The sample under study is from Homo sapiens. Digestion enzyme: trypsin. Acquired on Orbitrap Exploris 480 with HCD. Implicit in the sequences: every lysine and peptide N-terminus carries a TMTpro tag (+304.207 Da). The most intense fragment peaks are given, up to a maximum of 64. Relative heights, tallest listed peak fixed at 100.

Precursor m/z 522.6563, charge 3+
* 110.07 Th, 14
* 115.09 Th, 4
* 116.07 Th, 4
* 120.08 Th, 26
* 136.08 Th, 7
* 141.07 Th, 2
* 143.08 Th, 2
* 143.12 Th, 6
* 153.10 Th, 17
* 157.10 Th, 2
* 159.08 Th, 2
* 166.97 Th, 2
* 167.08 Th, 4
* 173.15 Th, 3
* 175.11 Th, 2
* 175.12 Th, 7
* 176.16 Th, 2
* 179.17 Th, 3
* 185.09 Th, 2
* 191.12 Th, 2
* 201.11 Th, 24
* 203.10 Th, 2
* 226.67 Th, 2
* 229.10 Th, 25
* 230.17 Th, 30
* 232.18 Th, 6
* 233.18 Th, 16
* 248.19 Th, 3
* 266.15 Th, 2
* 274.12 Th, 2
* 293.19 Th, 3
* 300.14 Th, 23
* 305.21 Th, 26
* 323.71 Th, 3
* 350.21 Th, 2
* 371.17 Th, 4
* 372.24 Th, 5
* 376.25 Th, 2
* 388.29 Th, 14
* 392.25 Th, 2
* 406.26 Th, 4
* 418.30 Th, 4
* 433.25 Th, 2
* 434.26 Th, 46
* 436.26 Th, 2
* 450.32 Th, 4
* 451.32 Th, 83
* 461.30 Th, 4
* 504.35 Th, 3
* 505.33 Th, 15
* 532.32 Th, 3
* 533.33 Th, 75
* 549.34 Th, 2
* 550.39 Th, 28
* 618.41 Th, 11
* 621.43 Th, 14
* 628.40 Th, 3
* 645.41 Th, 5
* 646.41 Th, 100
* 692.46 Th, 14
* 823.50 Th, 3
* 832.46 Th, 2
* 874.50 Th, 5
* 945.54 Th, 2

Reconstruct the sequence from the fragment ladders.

Given a precursor m/z of 522.6563 and a charge of 3+, the neutral mass equals 1564.947 Da.

Beginning at water plus a proton (19.018), read the y ions from the C-terminus:
y1 451.32: +432.30 = K(+304.21)
y2 550.39: +99.07 = V
y3 621.43: +71.04 = A
y4 692.46: +71.03 = A
y5 823.50: +131.04 = M
Interval from the last y ion to the full peptide (MH+): 742.45 = a gap, left open

b series | from N-terminus | start H+ (1.007):
b1 434.26: +433.25 = E with the terminal +304.21
b2 533.33: +99.07 = V
b3 646.41: +113.08 = L/I
b5 874.50: +228.09 = tentatively M + P, or N + N, order unknown
b6 945.54: +71.04 = A
From the last b ion to the whole peptide (MH+ - H2O): 602.40 = a gap, left open

Given the precursor mass, the b ion at 646.41 and the y ion at 823.50 break bonds that are 97.05 apart: P

Calculated mass 1564.951 Da; matched peptide EVIPMAAVK. Telling L from I takes more than these masses.

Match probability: 99%
Labelled peaks:
m/z 115.09: internal AA-28
m/z 143.08: internal AA
m/z 201.11: internal PM-28
m/z 229.10: internal PM
m/z 274.12: internal MAA
m/z 300.14: internal PMA
m/z 305.21: tag ion
m/z 371.17: internal PMAA
m/z 406.26: a1
m/z 434.26: b1
m/z 451.32: y1
m/z 505.33: a2
m/z 533.33: b2
m/z 550.39: y2
m/z 618.41: a3
m/z 621.43: y3
m/z 628.40: b3-18
m/z 646.41: b3
m/z 692.46: y4
m/z 823.50: y5
m/z 874.50: b5
m/z 945.54: b6